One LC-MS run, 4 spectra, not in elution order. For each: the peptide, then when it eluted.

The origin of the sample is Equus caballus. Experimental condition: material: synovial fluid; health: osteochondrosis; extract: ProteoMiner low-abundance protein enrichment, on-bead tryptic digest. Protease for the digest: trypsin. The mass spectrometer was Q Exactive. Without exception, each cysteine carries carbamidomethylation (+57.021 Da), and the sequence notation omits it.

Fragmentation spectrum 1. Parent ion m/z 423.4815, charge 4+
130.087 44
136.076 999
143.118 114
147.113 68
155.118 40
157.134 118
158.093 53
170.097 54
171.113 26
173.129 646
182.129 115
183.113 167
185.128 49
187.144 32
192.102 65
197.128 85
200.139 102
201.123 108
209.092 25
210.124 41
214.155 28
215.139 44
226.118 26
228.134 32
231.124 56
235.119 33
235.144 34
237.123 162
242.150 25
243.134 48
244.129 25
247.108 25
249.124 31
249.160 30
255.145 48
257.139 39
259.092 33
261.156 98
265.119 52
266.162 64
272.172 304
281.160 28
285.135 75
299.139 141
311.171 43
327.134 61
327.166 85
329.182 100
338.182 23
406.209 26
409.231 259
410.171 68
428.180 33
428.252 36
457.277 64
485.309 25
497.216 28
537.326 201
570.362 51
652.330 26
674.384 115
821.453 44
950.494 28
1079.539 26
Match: SLQVALEEFHKHPR
Estimated probability: 99%
Explained peaks:
* 272.172 = y2 +PR
* 409.231 = y3 +H
* 537.326 = y4 +K
* 674.384 = y5 +H
* 821.453 = y6 +F
* 950.494 = y7 +E
* 1079.539 = y8 +E
* 201.123 = b2 +SL
* 329.182 = b3 +Q
* 428.252 = b4 +V
* 158.093 = y1-NH3
* 255.145 = y2-NH3
* 183.113 = b2-H2O
* 311.171 = b3-H2O
* 173.129 = a2
tR = 29.1 min

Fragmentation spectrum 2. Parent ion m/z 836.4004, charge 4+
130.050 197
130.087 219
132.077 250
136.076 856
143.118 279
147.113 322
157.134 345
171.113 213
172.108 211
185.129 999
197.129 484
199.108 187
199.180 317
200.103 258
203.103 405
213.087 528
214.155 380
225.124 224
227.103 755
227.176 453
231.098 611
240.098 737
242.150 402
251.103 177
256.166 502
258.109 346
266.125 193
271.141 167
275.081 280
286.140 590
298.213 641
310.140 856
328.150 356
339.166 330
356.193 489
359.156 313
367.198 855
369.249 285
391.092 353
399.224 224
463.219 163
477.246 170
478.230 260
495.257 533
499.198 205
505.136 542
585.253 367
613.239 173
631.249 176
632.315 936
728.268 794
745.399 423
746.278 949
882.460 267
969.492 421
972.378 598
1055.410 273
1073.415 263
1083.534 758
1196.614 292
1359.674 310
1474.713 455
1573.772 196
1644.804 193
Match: QLNCDDPETEQAALLAVDYINSHIHQGYK
Estimated probability: 99%
Explained peaks:
* 147.113 = y1 +K
* 367.198 = y3 +GY
* 495.257 = y4 +Q
* 632.315 = y5 +H
* 745.399 = y6 +I
* 882.460 = y7 +H
* 969.492 = y8 +S
* 1083.534 = y9 +N
* 1196.614 = y10 +I
* 1359.674 = y11 +Y
* 1474.713 = y12 +D
* 1573.772 = y13 +V
* 1644.804 = y14 +A
* 242.150 = b2 +QL
* 356.193 = b3 +N
* 631.249 = b5 +CD
* 746.278 = b6 +D
* 972.378 = b8 +PE
* 1073.415 = b9 +T
* 130.087 = y1-NH3
* 477.246 = y4-H2O
* 478.230 = y4-NH3
* 225.124 = b2-NH3
* 339.166 = b3-NH3
* 499.198 = b4-NH3
* 613.239 = b5-H2O
* 728.268 = b6-H2O
* 1055.410 = b9-H2O
* 214.155 = a2
* 143.118 = int. AV-CO
* 157.134 = int. AL-CO
* 171.113 = int. AV
* 172.108 = int. QA-CO
* 185.129 = int. AL
* 199.108 = int. PE-CO
* 199.180 = int. LL-CO
* 200.103 = int. QA
* 203.103 = int. ET-CO
* 213.087 = int. DP
* 227.103 = int. PE
* 227.176 = int. LL
* 231.098 = int. ET
* 240.098 = int. EQ-H2O
* 256.166 = int. AAL
* 258.109 = int. EQ
* 266.125 = int. HQ
* 271.141 = int. QAA
* 275.081 = int. NC
* 286.140 = int. AVD
* 298.213 = int. ALL
* 310.140 = int. PET-H2O
* 328.150 = int. PET
* 359.156 = int. TEQ
* 369.249 = int. AALL
* 391.092 = int. CDD
* 399.224 = int. LAVD
* 505.136 = int. NCDD
* 585.253 = int. PETEQ
* 136.076 = immonium Y
tR = 59.5 min

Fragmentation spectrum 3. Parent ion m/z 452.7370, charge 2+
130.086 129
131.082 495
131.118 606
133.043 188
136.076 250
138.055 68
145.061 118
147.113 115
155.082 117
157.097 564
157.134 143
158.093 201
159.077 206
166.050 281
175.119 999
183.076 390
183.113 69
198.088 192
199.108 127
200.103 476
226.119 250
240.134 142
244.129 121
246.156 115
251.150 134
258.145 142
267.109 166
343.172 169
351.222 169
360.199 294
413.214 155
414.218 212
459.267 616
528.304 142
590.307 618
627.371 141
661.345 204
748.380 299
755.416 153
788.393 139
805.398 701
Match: VGSAMVNAR
Estimated probability: 99%
Explained peaks:
* 175.119 = y1 +R
* 246.156 = y2 +A
* 360.199 = y3 +N
* 459.267 = y4 +V
* 590.307 = y5 +M
* 661.345 = y6 +A
* 748.380 = y7 +S
* 805.398 = y8 +G
* 157.097 = b2 +VG
* 244.129 = b3 +S
* 158.093 = y1-NH3
* 343.172 = y3-NH3
* 226.119 = b3-H2O
* 131.082 = int. SA-CO
* 145.061 = int. GS
* 159.077 = int. SA
tR = 19.6 min

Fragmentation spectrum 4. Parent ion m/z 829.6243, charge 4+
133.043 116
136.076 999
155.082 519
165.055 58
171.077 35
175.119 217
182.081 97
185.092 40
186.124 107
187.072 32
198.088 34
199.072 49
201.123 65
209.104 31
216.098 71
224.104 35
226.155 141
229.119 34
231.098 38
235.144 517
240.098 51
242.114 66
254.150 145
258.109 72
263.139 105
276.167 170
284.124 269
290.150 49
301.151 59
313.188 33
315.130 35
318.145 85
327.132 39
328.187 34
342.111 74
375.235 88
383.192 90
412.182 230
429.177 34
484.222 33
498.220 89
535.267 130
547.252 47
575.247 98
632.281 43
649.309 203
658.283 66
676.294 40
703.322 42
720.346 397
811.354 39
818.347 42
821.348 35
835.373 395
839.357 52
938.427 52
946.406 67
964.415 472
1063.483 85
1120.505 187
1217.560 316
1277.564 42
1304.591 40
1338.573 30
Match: VYPGEQYTYVMHASQEQSPGVEDANCVTR
Estimated probability: 99%
Explained peaks:
* 175.119 = y1 +R
* 276.167 = y2 +T
* 375.235 = y3 +V
* 535.267 = y4 +C
* 649.309 = y5 +N
* 720.346 = y6 +A
* 835.373 = y7 +D
* 964.415 = y8 +E
* 1063.483 = y9 +V
* 1120.505 = y10 +G
* 1217.560 = y11 +P
* 1304.591 = y12 +S
* 263.139 = b2 +VY
* 938.427 = b8
* 632.281 = y5-NH3
* 703.322 = y6-NH3
* 818.347 = y7-NH3
* 946.406 = y8-H2O
* 235.144 = a2
* 155.082 = int. PG
* 185.092 = int. SP
* 187.072 = int. GE
* 198.088 = int. SQ-H2O
* 201.123 = int. VT
* 209.104 = int. HA
* 216.098 = int. SQ
* 224.104 = int. SPG-H2O
* 229.119 = int. VE
* 240.098 = int. EQ-H2O
* 242.114 = int. SPG
* 254.150 = int. PGV
* 258.109 = int. EQ
* 284.124 = int. PGE
* 315.130 = int. GEQ
* 318.145 = int. YPG
* 383.192 = int. PGVE
* 412.182 = int. PGEQ
* 498.220 = int. PGVED
* 575.247 = int. PGEQY
* 676.294 = int. PGEQYT
* 133.043 = immonium C(cam)
* 136.076 = immonium Y
tR = 42.7 min